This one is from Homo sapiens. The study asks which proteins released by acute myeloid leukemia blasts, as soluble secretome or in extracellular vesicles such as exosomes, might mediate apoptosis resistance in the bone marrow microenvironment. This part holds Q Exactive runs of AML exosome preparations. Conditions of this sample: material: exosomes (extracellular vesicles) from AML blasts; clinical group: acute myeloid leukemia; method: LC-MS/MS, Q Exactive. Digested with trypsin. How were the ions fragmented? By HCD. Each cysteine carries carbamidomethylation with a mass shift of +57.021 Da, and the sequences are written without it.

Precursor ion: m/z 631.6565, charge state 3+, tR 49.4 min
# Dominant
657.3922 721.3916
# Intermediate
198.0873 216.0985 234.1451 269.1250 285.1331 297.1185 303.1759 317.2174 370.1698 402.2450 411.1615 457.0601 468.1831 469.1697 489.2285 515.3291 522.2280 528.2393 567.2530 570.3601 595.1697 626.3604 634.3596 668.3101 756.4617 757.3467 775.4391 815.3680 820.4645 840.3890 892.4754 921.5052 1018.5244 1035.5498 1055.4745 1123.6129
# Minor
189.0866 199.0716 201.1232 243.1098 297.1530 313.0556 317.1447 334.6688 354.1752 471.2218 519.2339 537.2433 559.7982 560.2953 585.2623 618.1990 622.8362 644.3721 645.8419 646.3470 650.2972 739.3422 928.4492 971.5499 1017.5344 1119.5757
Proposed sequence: EGGANGVTATNTVSGLM(ox)GLK (0.90)
PTMs: oxidation on M17
Molecular formula: C77H133N23O30S
Theoretical neutral mass: 1891.9309 Da
Explained intensity: 61%
Bond coverage: 8 of 19
Protein: Dihydropyrimidine dehydrogenase [NADP(+)] (DPYD, Q12882)
Stretches of unproven order: E1-V7, T8-A9, G15-M17, G18-K20
Identified fragments: internal VT at 201.12, a3 at 216.10, internal GAN at 243.11, b4-H2O at 297.12, internal TNT at 317.14, y3 at 317.22, b5-H2O at 411.16, b6-H2O at 468.18, b6-NH3 at 469.17, y11-H2O²⁺ at 559.80, y11-H2O²⁺ 13C at 560.30, b7-H2O at 567.25, y6-CH4SO at 570.36, b7 at 585.26, y6 at 634.36, y13-H2O²⁺ at 645.84, y13-H2O²⁺ 13C at 646.35, y7-CH4SO at 657.39, y7 at 721.39, b9-H2O at 739.34, y8-CH4SO at 756.46, b9 at 757.35, y8 at 820.46, b10-H2O at 840.39, y9 at 921.51, y10-CH4SO at 971.55, y10-H2O at 1017.53, y10-NH3 at 1018.52, y10 at 1035.55, b12-H2O at 1055.47, y11-NH3 at 1119.58